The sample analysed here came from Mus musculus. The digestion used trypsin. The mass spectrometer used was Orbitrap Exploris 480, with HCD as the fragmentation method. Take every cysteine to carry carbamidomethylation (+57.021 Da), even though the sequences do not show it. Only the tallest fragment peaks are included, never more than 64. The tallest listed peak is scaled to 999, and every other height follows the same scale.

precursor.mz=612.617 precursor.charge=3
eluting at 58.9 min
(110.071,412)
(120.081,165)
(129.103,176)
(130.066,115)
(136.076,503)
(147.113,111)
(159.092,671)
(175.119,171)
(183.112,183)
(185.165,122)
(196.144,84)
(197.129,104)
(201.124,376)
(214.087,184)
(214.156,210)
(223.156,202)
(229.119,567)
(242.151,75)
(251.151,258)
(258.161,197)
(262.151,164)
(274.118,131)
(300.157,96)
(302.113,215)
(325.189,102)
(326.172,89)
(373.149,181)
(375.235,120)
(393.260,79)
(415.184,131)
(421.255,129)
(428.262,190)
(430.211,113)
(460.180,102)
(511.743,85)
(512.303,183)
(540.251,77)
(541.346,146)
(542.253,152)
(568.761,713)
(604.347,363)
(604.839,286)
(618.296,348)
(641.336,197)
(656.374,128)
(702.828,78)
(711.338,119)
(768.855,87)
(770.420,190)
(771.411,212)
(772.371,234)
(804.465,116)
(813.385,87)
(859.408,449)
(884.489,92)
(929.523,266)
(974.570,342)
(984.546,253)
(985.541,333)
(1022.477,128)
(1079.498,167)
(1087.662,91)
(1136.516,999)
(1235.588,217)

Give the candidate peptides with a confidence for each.
LDADWVGGYSMEHLSR - 0.99

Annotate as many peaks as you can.
110.07	Imm-H
136.08	Imm-Y
159.09	Imm-W
175.12	y1
201.12	a2
223.16	internal-HL-CO
229.12	b2
251.15	internal-HL
262.15	y2
274.12	internal-DW-CO
300.16	b3
302.11	internal-DW
373.15	internal-ADW
375.24	y3
415.18	b4
430.21	y7++
511.74	y8++
512.30	y4
540.25	y9++
568.76	y10++
618.30	y11++
641.34	y5
702.83	y12-NH3++
711.34	y12++
768.86	y13++
772.37	y6
859.41	y7
1022.48	y8
1079.50	y9
1136.52	y10
1235.59	y11

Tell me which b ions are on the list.
b2, b3 and b4.

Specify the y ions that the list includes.
y1, y2, y3, y4, y5, y6, y7, y8, y9, y10, y11, y12 and y13.